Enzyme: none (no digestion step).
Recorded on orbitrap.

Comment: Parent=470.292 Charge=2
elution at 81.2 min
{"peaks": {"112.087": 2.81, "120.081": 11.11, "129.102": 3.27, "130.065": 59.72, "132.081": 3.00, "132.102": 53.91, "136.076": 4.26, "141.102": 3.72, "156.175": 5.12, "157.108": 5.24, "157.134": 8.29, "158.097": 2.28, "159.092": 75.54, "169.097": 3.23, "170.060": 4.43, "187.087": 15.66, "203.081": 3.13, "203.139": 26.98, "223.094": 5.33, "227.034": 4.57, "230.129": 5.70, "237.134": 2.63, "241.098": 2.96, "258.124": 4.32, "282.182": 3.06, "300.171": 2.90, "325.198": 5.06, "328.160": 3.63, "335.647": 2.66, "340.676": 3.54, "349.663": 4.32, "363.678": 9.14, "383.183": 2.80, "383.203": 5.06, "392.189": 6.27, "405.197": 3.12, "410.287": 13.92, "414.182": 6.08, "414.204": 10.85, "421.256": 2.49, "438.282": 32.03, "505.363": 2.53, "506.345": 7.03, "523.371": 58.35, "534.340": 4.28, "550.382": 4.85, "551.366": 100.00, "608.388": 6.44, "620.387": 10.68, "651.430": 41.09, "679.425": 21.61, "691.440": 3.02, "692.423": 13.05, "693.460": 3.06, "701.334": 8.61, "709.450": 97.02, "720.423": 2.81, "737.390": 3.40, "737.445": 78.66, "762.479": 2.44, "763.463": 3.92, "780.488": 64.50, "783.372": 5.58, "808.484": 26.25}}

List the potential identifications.
RPALLWAL - confident

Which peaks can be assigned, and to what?
132.102 y1 +L; 203.139 y2 +A; 325.198 b3 +RPA; 438.282 b4 +L; 551.366 b5 +L; 737.445 b6 +W; 808.484 b7 +A; 237.134 b2-NH3; 421.256 b4-NH3; 534.340 b5-NH3; 720.423 b6-NH3; 410.287 a4; 523.371 a5; 709.450 a6; 780.488 a7; 141.102 PA-CO internal; 169.097 PA internal; 230.129 WA-CO internal; 258.124 WA internal; 282.182 PAL internal; 300.171 LW internal; 112.087 immonium R-NH3; 159.092 immonium W

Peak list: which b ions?
b3, b4, b5, b6 and b7.